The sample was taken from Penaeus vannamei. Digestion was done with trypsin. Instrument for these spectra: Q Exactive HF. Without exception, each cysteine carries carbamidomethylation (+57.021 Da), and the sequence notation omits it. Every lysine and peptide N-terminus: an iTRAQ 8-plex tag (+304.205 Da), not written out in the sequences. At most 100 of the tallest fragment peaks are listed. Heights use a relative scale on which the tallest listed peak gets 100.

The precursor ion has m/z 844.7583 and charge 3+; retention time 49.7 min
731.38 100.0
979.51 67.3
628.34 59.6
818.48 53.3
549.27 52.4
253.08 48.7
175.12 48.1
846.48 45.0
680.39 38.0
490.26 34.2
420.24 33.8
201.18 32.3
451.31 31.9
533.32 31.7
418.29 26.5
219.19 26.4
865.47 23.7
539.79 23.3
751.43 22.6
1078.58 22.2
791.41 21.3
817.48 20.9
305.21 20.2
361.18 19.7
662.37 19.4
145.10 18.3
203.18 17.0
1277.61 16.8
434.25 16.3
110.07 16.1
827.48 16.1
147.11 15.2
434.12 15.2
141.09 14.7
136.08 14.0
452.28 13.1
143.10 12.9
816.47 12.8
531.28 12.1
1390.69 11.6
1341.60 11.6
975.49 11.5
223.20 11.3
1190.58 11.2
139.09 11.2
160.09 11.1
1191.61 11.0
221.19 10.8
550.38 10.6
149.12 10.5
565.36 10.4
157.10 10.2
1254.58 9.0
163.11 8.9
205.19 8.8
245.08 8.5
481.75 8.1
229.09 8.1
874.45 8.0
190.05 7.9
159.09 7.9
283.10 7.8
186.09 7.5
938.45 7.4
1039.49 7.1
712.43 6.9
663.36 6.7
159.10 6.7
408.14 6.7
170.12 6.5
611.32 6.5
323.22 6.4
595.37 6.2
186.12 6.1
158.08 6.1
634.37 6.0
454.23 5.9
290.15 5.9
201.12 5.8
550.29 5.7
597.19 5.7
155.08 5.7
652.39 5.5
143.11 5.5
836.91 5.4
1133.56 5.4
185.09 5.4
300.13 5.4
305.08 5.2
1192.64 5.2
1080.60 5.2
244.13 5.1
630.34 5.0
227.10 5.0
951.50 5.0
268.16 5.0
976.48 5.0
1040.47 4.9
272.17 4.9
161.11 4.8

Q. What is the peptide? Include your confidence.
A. DLFANNVLSGGTTM(ox)YPGIADR
Confidence: 99%

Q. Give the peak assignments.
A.
y1 +R: 175.12
y2 +D: 290.15
y3 +A: 361.18
y5 +GI: 531.28
y6 +P: 628.34
y7 +Y: 791.41
y8 +M(ox): 938.45
y9 +T: 1039.49
y12 +GGT: 1254.58
y13 +S: 1341.60
b1 +D: 420.24
b2 +L: 533.32
b3 +F: 680.39
b4 +A: 751.43
b5 +N: 865.47
b6 +N: 979.51
b7 +V: 1078.58
y6-NH3: 611.32
y9-CH4SO: 975.49
y11-CH4SO: 1133.56
y12-CH4SO: 1190.58
y13-CH4SO: 1277.61
y14-CH4SO: 1390.69
a3: 652.39
PGI internal: 268.16
ANN internal: 300.13
PGIAD internal: 454.23
Imm-Y: 136.08

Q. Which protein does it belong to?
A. Slow-type skeletal muscle actin 1 (A0A2H4V3C7), residues 294 to 314; number of other genes with the same peptide: 9.

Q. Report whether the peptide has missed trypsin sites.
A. It has none.

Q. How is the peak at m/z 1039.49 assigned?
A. m/z: 1039.49 | Ion: y9 | Description: the last 9 residues (TMYPGIADR), charge 1+